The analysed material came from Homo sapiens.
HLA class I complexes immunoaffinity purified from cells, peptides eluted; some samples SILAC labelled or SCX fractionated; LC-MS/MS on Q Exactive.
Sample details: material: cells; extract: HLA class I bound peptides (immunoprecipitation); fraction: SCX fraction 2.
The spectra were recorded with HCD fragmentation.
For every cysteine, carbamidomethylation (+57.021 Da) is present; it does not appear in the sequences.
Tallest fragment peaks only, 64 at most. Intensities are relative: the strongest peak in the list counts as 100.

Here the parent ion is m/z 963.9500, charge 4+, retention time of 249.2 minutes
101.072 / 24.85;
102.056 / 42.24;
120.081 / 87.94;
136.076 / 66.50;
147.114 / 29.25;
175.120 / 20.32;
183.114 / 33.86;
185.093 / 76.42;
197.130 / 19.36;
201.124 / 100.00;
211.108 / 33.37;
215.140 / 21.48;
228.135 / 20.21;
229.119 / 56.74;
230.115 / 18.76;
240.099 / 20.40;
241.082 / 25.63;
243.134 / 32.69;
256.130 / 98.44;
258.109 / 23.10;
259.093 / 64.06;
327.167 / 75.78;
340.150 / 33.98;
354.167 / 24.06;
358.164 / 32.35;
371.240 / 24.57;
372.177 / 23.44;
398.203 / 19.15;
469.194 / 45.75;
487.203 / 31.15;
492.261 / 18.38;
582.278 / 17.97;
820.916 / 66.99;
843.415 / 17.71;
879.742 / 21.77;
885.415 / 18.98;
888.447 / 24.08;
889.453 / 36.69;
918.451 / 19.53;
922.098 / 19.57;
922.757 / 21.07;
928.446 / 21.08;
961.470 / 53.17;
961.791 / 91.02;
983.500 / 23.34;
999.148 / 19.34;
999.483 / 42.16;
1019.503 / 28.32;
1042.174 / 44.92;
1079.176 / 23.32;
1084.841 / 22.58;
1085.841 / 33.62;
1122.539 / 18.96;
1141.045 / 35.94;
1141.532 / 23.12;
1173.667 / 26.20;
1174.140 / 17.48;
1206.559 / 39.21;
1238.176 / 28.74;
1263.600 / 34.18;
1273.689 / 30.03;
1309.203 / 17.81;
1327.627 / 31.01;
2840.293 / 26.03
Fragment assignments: 175.120 = y1 +R; 918.451 = y8; 820.916 = y14(2+); 889.453 = y15(2+) +H; 1019.503 = y17(2+) +ME; 1141.045 = y19(2+) +QD; 1206.559 = y20(2+) +M; 1327.627 = y22(2+) +Q(deam)L; 885.415 = y22(3+); 961.791 = y24(3+) +TQ; 999.483 = y25(3+) +L; 1042.174 = y26(3+) +Q; 229.119 = b2 +EV; 358.164 = b3 +E; 487.203 = b4 +E; 211.108 = b2-18; 340.150 = b3-18; 469.194 = b4-18; 582.278 = b5-18; 102.056 = a1; 201.124 = a2; 354.167 = internal EEL-18; 372.177 = internal EEL; 101.072 = imm. Q
Suggested sequence: EVEELEQLTQQ(deam)LMQDMEHPQRQNVAVNELCGR
Conf.: toss-up
Other candidates: EVEELEQLTQQLMQDMEHPQRQNVAVNELCGR isolated at M+1 - long shot; EVEELEQ(deam)LTQQLMQDMEHPQRQNVAVNELCGR - long shot; EVEELEQLTQ(deam)QLMQDMEHPQRQNVAVNELCGR - long shot
Protein match: Zyxin (ZYX, Q15942)